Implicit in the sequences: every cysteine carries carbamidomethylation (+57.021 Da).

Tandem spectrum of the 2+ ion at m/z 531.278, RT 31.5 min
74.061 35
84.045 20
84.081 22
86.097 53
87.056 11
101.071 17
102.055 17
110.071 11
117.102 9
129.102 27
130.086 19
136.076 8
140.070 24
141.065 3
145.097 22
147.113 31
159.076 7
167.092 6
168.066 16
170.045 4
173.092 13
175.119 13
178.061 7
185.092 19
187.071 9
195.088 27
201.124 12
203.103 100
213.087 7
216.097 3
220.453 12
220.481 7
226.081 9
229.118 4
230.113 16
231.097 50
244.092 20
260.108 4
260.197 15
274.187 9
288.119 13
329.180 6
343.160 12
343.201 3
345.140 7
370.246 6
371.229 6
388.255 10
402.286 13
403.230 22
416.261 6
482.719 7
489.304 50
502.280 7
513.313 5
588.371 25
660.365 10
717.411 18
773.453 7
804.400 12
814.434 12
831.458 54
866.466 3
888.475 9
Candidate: TENEVTQLK (firm, 99%)
Modifications: none; Elemental formula: C44H76N12O18; Theoretical neutral mass: 1060.5401 Da; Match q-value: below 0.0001; Source protein: LD44267p (Dmel\CG1105, Q9VI53); Location: 65-73
Fragment ions:
74.06 → a1
84.05 → Imm-E-H2O
84.08 → Imm-K-NH3
86.10 → Imm-L/I
87.06 → Imm-N
101.07 → Imm-Q
102.06 → Imm-E
129.10 → y1-H2O
130.09 → y1-NH3
147.11 → y1
201.12 → int. VT
203.10 → a2
213.09 → b2-H2O
216.10 → int. EN-CO
226.08 → int. EN-H2O
229.12 → int. EV
230.11 → int. TQ
231.10 → b2
244.09 → int. EN
260.20 → y2
329.18 → int. VTQ
343.16 → int. NEV
345.14 → b3
370.25 → y3-H2O
371.23 → y3-NH3
388.26 → y3
489.30 → y4
588.37 → y5
717.41 → y6
814.43 → y7-NH3
831.46 → y7

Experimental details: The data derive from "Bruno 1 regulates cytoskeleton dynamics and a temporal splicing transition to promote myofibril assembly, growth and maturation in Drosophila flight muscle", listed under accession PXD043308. Sampled organism(s): Drosophila melanogaster. Recorded for this sample: material: flight muscle. Protein cleavage by trypsin. MS/MS on Q Exactive HF, fragmentation by HCD.